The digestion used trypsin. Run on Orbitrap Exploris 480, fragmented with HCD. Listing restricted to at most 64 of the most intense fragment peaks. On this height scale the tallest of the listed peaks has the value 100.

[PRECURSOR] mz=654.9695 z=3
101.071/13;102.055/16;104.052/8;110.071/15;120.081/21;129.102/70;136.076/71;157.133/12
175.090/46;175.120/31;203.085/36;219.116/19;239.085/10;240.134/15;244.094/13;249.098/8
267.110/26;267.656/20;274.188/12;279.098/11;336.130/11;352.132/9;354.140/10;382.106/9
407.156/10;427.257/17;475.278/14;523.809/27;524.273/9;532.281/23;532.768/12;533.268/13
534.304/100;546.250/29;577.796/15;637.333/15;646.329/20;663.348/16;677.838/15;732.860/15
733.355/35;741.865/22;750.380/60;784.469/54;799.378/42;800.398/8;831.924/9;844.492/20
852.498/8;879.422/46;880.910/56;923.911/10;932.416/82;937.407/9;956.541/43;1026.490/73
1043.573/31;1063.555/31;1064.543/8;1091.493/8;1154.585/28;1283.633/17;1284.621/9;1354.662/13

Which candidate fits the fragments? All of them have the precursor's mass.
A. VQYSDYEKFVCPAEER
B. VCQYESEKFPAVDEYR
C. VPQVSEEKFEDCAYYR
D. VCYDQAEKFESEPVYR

Answer: D
b and y ions matched to peaks: 2 for A, 4 for B, 2 for C and 18 for D.

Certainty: 0.99
Identified fragments:
  101.071 immonium Q
  102.055 immonium E
  120.081 immonium F
  136.076 immonium Y
  175.090 a2
  175.120 y1
  203.085 b2
  244.094 internal DQ
  267.656 y4++
  279.098 internal YD
  382.106 internal CYD
  407.156 internal YDQ
  534.304 y4
  577.796 y9++
  663.348 y5
  677.838 y11++
  732.860 y12-H2O++
  733.355 y6-NH3
  741.865 y12++
  750.380 y6
  799.378 y13++
  879.422 y7
  880.910 y14++
  932.416 y15++
  937.407 b8
  1026.490 y8
  1154.585 y9
  1283.633 y10
  1354.662 y11